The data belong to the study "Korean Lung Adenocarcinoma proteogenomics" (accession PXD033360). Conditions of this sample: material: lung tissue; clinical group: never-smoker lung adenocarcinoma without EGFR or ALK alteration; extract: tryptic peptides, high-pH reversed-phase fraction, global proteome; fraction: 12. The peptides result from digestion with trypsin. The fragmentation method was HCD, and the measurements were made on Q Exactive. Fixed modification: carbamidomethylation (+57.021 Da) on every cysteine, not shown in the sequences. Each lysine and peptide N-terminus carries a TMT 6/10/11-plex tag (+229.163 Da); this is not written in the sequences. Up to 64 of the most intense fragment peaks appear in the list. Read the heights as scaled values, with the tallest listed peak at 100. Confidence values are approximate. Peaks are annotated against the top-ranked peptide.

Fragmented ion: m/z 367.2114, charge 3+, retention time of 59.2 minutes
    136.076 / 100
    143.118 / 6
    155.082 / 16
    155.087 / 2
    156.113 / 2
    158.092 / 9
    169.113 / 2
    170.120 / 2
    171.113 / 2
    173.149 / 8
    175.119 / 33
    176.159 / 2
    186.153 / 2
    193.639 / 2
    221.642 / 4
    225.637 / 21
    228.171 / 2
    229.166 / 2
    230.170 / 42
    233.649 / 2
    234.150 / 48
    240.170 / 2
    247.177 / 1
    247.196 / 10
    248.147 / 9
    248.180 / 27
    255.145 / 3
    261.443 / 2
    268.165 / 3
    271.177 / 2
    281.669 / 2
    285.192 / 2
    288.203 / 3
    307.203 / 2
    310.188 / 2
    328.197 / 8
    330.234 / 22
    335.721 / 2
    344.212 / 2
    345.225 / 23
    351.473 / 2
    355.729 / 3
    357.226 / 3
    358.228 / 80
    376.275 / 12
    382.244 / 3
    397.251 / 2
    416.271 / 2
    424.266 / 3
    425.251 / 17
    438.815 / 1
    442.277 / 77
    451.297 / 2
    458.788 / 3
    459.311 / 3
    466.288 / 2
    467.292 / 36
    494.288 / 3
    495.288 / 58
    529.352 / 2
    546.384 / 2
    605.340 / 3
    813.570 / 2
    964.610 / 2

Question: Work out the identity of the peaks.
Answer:
  175.119 y(1)
  288.203 y(2)
  345.225 y(3)
  442.277 y(4)
  221.642 y(4) 2+
  605.340 y(5)
  358.228 b(1)
  495.288 b(2)
  248.147 b(2) 2+
  158.092 y(1)-NH3
  271.177 y(2)-NH3
  328.197 y(3)-NH3
  424.266 y(4)-H2O
  425.251 y(4)-NH3
  330.234 a(1)
  467.292 a(2)
  143.118 GI-CO internal
  155.082 PG internal
  171.113 GI internal
  268.165 PGI internal
  136.076 imm. Y
  230.170 cleaved tag

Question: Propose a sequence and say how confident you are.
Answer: QHYPGIR (prob. 99%)

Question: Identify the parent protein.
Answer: Eukaryotic translation elongation factor 1 epsilon-1 (EEF1E1, O43324), residues 150 to 156.

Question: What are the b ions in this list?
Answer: b1 and b2.

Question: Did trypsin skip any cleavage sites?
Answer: No.